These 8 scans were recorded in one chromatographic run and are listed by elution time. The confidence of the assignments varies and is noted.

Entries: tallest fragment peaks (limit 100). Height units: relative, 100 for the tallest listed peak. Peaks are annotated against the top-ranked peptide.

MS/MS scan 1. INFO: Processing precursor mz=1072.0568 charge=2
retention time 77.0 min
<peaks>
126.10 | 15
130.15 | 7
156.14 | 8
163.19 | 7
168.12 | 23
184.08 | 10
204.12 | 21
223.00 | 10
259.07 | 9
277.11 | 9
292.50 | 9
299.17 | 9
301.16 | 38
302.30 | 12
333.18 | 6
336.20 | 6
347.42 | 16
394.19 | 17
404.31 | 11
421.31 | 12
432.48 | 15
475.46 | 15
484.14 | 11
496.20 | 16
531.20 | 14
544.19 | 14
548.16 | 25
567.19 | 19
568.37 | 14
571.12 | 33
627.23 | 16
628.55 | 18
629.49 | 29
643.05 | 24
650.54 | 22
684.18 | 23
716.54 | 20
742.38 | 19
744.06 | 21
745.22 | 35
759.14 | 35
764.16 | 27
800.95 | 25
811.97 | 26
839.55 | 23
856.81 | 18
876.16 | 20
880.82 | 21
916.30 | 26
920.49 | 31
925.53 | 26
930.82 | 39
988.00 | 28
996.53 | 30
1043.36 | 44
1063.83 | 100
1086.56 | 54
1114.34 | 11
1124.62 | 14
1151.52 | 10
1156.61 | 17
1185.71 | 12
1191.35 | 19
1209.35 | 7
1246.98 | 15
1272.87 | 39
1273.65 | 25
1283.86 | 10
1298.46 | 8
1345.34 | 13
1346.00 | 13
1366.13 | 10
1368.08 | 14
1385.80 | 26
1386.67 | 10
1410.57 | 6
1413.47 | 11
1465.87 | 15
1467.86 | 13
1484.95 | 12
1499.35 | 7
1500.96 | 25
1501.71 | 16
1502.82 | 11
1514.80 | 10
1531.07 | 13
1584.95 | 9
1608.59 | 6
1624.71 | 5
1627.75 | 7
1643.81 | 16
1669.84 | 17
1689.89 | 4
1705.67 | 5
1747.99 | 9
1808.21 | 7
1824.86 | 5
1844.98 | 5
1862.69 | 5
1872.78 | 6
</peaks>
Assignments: y10 1086.56, y17^2 930.82, y12 1272.87, y3 301.16, y6 629.49, y13 1385.80, y14 1500.96, b11 1156.61, y10^2 544.19, y11 1185.71, b14 1514.80, y13+i 1386.67, y1-17 130.15, b17-18 1824.86, b15-18 1624.71
Suggested sequence: VAINNMDLSVVDKDQSIGPK
Estimated probability: 98%
PTMs: none
Protein match: Dolichyl-diphosphooligosaccharide--protein glycosyltransferase subunit 2 isoform X1 (rpn2, A0AC58GPH3)
Precursor neutral mass: 2142.099 Da
Residues whose order the peaks leave open: V1-I3, N4-M6, D12-D14, Q15-I17, G18-K20

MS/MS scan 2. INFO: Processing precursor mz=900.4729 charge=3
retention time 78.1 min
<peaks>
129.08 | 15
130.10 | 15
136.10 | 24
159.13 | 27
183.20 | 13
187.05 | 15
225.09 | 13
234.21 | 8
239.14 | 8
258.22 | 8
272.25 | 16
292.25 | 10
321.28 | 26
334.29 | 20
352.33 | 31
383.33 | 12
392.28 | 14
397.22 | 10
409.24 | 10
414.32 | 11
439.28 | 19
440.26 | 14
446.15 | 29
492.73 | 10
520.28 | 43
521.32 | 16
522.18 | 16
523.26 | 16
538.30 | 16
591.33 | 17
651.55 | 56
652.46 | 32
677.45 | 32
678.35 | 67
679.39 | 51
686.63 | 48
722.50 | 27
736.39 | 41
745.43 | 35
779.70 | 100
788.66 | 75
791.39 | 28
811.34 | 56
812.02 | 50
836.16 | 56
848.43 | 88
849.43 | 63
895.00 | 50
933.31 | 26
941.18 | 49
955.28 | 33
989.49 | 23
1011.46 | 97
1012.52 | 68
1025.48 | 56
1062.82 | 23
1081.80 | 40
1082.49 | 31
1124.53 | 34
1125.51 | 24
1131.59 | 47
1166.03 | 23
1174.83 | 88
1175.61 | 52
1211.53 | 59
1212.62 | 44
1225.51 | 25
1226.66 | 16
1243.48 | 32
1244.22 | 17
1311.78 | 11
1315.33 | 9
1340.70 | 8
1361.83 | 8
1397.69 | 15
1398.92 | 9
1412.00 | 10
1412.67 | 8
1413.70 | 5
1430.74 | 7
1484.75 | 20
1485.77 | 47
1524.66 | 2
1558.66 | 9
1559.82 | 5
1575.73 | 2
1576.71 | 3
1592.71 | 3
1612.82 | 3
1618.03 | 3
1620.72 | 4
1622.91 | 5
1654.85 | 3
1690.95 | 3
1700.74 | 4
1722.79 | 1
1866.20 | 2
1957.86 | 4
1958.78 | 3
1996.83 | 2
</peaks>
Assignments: y10 1011.46, y23^2 1174.83, y9 848.43, b15^2 788.66, y10+i 1012.52, y7 678.35, y12 1211.53, b16-18^2 836.16, y20^2 1025.48, y12+i 1212.62, y5 520.28, y21^2 1081.80, y11 1124.53, b18^2 955.28, y24^2 1243.48, b3 352.33, y8 791.39, b7 722.50, y18^2 933.31, y3 321.28, imm. Y 136.10, y11+i 1125.51, y19^2 989.49, y15 1484.75, b4 439.28, y6 591.33, b5 538.30, y5+i 521.32, y1-18 129.08, y14 1397.69, a2 187.05, y4 392.28, y2 234.21, y16 1612.82, b15 1575.73
Suggested sequence: ITHSVLAIDHQSSVSLYGLSAQASSK
Estimated probability: 99%
PTMs: none
Protein match: Apolipoprotein Bb, tandem duplicate 1 isoform X1 (apobb.1, A0A8M2B7H0)
Precursor neutral mass: 2698.397 Da
Residues whose order the peaks leave open: I1-T2, D9-H10, S13-V14, S25-K26

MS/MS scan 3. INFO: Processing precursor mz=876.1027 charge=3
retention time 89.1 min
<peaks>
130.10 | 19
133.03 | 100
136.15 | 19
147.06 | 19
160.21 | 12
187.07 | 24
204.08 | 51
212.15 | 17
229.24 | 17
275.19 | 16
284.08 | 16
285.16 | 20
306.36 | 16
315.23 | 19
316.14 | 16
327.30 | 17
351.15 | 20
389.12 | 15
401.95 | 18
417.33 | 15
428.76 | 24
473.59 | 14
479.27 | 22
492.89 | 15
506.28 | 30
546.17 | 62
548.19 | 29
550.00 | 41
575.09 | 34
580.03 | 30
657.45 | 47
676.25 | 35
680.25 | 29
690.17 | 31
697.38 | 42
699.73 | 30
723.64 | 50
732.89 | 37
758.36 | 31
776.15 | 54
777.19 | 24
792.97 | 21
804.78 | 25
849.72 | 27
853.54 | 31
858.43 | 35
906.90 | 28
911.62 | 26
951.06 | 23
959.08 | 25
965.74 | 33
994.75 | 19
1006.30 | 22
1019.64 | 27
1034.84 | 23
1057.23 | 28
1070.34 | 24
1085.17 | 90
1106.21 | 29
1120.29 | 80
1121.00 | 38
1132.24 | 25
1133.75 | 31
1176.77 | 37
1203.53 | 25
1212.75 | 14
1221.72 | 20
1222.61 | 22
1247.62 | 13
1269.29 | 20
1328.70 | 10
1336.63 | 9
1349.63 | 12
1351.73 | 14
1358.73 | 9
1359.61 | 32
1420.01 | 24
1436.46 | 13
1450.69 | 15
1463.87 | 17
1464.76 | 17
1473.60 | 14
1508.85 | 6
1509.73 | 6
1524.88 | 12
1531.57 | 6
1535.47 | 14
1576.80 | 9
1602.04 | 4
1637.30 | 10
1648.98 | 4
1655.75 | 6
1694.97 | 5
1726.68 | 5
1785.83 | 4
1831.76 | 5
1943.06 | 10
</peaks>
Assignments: y1 133.03, b20^2 1120.29, b5 546.17, b7 776.15, y2 204.08, b19^3 723.64, b21^2 1176.77, b7-18 758.36, b12^2 680.25, b15^2 849.72, y15^2 804.78, y21-18^2 1132.24, y2-17 187.07, b7+i 777.19, y3 275.19, a4 or b7^2 389.12, b23^2 1247.62, b12 1358.73
Suggested sequence: TEDAEMVKDPELNKPLLEDAIAAN
Estimated probability: 90%
PTMs: none
Protein match: Uncharacterized protein tmem176l.1 (tmem176l.1, A0ACD6B7I3)
Precursor neutral mass: 2625.286 Da
Residues whose order the peaks leave open: T1-E5, M6-V7, K8-D9, P10-L12, N13-P15, L16-D19

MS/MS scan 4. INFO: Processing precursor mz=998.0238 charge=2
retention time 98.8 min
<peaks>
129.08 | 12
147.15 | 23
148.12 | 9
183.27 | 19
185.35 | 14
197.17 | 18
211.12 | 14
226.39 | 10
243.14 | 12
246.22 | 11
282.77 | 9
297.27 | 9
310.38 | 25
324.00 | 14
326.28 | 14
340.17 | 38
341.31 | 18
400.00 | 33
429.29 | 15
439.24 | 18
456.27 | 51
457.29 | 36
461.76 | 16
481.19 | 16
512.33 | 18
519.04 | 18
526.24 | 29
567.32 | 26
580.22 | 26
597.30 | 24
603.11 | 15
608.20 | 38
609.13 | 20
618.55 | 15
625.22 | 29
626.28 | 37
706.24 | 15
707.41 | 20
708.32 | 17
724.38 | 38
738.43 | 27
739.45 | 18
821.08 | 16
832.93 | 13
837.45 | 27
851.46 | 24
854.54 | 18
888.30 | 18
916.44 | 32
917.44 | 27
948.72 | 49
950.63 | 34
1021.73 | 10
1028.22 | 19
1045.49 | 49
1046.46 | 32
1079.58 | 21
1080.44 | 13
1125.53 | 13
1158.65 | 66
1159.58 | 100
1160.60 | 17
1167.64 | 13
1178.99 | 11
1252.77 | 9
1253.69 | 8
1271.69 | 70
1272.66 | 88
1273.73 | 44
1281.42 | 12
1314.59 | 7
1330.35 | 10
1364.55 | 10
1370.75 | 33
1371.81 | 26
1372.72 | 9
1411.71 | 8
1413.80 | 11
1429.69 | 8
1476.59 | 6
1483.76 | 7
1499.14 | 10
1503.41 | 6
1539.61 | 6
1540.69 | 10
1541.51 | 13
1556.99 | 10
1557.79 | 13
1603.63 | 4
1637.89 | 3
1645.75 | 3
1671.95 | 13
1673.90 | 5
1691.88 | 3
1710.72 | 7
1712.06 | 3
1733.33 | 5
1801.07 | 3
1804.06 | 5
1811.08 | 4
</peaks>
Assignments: y11 1271.69, y10 1158.65, y4 456.27, y9 1045.49, y17^2 948.72, b6-17 608.20, b7 724.38, b9 950.63, y12 1370.75, y9+i 1046.46, y8 916.44, b6 625.22, b8 837.45, y5-17 567.32, y12+i 1371.81, a6 597.30, y1 147.15, b10 1079.58, b7-17 707.41, b6-17+i 609.13, b2 197.17, b5 439.24, b10+i 1080.44, y1-18 129.08, y2 246.22, a4 297.27, b13 1411.71, y15-17 1710.72, b14 1539.61
Suggested sequence: VPAGNWVLIEGC[Carbamidomethyl]DQPIVK
Estimated probability: 99%
PTMs: carbamidomethylation on C12
Protein match: 116 kDa U5 small nuclear ribonucleoprotein component isoform X1 (eftud2, A0AC58IHT3)
Precursor neutral mass: 1994.033 Da
Residues whose order the peaks leave open: A3-N5, G11-D13, P15-I16

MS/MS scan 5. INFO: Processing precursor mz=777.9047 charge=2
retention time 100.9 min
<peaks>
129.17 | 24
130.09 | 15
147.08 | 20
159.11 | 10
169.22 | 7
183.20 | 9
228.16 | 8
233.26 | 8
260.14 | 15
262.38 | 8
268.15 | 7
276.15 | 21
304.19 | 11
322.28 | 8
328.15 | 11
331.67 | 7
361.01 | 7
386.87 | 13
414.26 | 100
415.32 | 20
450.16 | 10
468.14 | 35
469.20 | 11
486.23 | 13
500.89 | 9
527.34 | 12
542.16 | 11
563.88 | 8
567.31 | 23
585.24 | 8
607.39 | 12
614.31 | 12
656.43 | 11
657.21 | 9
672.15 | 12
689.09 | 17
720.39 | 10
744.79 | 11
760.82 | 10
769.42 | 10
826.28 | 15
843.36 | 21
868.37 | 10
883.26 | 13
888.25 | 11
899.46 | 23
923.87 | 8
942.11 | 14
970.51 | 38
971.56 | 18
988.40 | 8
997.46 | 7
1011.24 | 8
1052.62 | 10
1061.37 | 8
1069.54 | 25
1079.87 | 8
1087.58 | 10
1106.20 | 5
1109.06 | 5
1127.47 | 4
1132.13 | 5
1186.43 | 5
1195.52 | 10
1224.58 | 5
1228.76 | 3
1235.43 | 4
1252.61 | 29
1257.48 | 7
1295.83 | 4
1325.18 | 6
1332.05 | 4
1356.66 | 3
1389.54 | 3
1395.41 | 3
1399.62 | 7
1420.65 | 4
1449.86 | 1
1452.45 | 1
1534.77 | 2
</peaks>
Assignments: y4 414.26, y9 970.51, b5-18 468.14, y10 1069.54, b9 899.46, b6-18 567.31, y4+i 415.32, y1 147.08, y9+i 971.56, y2 260.14, b5 486.23, y5 527.34, y12^2 614.31, b7 672.15, y6 656.43, b3 328.15, y7 769.42, y10-17 1052.62, b6 585.24, y13 1356.66
Suggested sequence: [Gln->pyro-Glu]-QSEGTVSNLEIPGLK
Estimated probability: 99%
PTMs: cyclisation to pyroglutamate on the N-terminus
Protein match: Low-density lipoprotein receptor-related protein 1 isoform X1 (lrp1ab, A0A8M9PTJ2)
Precursor neutral mass: 1553.795 Da
Residues whose order the peaks leave open: Q1-S2, G4-T5, P12-G13

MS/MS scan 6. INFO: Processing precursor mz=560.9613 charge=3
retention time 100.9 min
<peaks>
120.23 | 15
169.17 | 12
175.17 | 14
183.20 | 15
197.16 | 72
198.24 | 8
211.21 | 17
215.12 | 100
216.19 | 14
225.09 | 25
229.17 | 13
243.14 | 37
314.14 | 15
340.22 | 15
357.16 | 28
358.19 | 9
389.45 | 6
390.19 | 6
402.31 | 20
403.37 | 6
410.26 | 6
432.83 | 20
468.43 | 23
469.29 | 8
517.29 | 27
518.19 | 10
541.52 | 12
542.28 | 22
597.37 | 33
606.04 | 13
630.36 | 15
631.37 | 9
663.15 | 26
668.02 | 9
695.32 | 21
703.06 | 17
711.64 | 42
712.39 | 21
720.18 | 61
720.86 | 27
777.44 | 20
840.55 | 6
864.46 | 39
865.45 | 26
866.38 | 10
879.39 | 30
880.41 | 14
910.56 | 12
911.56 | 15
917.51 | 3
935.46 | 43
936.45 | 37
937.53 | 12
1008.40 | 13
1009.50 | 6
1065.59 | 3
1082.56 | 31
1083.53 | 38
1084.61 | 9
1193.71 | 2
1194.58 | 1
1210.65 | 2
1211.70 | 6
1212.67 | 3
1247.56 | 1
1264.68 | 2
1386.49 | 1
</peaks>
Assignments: b12^2 711.64, y9 1083.53, y4^2 or y2-17 243.14, y3 357.16, y12^2 720.86, b11^2 or y11^2 663.15, y9^2 or b9^2 542.28, y6-18 695.32, y3-17 340.22, y3+i 358.19, y9+i 1084.61, y9-18 1065.59
Suggested sequence: [Gln->pyro-Glu]-QEDIEEQIDLKPLK
Estimated probability: 60%
Precursor neutral mass: 1679.862 Da

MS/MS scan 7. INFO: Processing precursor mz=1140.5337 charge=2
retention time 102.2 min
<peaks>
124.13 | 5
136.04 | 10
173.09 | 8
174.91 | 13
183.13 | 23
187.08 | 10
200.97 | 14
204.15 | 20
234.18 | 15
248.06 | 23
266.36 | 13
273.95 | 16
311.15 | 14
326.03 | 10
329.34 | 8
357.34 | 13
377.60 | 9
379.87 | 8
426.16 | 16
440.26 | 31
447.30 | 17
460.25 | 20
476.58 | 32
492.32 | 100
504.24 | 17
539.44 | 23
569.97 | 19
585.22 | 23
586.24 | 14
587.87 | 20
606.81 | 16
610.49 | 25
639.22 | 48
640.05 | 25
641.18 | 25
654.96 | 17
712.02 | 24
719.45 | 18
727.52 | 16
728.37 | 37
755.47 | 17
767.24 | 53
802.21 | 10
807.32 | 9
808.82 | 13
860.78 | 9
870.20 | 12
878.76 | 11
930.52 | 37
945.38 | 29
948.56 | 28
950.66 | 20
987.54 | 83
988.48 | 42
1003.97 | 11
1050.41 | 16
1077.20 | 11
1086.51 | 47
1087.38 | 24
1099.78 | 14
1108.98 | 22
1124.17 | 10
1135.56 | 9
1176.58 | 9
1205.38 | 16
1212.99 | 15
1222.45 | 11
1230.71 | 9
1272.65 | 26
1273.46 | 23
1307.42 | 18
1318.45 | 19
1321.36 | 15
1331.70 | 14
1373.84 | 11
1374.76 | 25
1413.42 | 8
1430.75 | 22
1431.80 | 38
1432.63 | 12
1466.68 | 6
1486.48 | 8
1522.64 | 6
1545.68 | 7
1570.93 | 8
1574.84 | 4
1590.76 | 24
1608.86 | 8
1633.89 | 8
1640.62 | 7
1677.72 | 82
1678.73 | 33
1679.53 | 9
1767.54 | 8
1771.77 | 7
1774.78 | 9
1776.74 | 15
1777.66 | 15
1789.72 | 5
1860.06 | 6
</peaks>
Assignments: y4 492.32, y8 987.54, y14 1677.72, y6 767.24, y5 639.22, y9 1086.51, y8+i 988.48, y7 930.52, y14+i 1678.73, y10 1272.65, y5+i 640.05, y13 1590.76, y9+i 1087.38, y10+i 1273.46, y12 1430.75, b5 504.24, y15+i 1777.66, y15 1776.74, b4 357.34, y11 1373.84, imm. Y 136.04, b11-18 1176.58, a4 329.34, b16-17 1771.77
Suggested sequence: VGSIM[Oxidation]VSC[Carbamidomethyl]GTWVGYQFPGYR
Estimated probability: 99%
PTMs: oxidation on M5 and carbamidomethylation on C8
Protein match: Beta-crystallin B1 (crybb1l1, E7F8M1)
Precursor neutral mass: 2279.053 Da
Residues whose order the peaks leave open: V1-I4, P17-R20

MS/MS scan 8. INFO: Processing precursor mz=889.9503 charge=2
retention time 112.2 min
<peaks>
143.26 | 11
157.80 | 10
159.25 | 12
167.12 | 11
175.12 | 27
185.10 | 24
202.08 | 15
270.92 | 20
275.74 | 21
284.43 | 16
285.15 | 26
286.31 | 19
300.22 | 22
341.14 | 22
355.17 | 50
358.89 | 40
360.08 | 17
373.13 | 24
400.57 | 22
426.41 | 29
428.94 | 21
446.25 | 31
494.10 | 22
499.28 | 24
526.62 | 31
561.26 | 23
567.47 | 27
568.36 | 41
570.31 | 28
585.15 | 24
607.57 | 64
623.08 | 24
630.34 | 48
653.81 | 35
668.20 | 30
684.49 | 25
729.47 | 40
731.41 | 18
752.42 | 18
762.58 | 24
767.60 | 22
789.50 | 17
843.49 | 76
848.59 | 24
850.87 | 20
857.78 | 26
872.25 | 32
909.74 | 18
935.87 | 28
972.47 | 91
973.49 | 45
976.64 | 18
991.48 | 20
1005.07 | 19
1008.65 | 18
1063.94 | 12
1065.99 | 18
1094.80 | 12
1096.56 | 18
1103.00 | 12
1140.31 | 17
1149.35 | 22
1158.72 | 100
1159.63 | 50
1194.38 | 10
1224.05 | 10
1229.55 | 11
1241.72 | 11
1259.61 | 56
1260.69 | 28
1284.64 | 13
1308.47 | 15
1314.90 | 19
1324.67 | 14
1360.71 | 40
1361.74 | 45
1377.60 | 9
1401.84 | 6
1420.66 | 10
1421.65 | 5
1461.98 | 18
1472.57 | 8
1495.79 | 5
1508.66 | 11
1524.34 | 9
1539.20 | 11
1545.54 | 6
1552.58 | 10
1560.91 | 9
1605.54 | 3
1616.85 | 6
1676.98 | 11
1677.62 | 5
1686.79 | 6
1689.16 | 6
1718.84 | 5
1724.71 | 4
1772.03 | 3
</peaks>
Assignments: y10 1158.72, y9 972.47, y8 843.49, y11 1259.61, y10+i 1159.63, y6 630.34, y9+i 973.49, y12 1360.71, y7 729.47, y4 446.25, y11+i 1260.69, y1 175.12, b10 1149.35, y3-18 341.14, y13^2 731.41, b13 1420.66, b13+i 1421.65
Suggested sequence: DTTTTTWENVAISLAR
Estimated probability: 99%
PTMs: none
Protein match: Titin isoform X1 (ttn.1, A0AC58GHJ4)
Precursor neutral mass: 1777.886 Da
Residues whose order the peaks leave open: D1-T3, A11-I12, L14-A15

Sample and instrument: In terms of species, the sample is from Danio rerio. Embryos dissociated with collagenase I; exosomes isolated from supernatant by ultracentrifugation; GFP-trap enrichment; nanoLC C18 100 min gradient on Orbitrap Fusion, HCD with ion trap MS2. Sample details: material: extracellular vesicles. Proteolysis: trypsin. Tandem mass spectra were obtained on LTQ Orbitrap by means of HCD fragmentation. Fragment m/z values are accurate only to about 0.5.